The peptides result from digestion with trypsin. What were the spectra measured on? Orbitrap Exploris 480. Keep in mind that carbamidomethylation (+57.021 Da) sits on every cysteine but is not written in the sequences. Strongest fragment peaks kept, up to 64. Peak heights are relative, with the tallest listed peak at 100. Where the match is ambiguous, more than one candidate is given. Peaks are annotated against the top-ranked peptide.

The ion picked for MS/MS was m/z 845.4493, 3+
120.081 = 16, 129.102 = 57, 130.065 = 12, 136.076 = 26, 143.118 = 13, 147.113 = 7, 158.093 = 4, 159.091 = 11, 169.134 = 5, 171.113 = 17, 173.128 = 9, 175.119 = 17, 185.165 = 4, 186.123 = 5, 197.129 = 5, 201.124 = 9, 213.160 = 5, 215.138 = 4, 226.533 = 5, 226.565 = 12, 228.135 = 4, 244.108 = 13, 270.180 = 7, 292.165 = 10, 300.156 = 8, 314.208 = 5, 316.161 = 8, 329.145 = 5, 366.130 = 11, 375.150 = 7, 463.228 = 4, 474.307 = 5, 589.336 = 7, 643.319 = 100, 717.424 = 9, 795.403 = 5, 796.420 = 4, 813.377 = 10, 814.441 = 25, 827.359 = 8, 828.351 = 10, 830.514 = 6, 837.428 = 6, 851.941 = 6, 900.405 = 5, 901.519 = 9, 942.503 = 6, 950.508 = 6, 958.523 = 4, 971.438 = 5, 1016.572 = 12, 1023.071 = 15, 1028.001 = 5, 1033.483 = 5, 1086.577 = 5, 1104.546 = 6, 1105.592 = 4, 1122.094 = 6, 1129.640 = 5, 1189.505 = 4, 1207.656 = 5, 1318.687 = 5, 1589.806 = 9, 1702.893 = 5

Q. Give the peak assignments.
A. 175.119: y(1); 474.307: y(4); 589.336: y(5); 717.424: y(6); 830.514: y(7); 1016.572: y(9); 1129.640: y(10); 1589.806: y(14); 795.403: y(14) 2+; 1702.893: y(15); 851.941: y(15) 2+; 1086.577: y(20) 2+; 1122.094: y(21) 2+; 292.165: b(2); 158.093: y(1)-NH3; 814.441: b(8)-H2O; 300.156: internal IDA; 329.145: internal AGAE; 136.076: immonium Y

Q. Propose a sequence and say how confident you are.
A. YKAGAEIVLSDEEIDAIKDVLSR
Probability correct: 99%
Alternatives: n/a

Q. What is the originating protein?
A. Carbohydrate ABC transporter membrane protein 2, CUT1 family (Ferpe_0195, H9UA03), residues 219 to 241.

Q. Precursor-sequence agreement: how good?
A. The m/z should be 845.4498 in theory, so the error is -0.6 ppm.

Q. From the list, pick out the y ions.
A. y1, y4, y5, y6, y7, y9, y10, y14, y15, y20 and y21.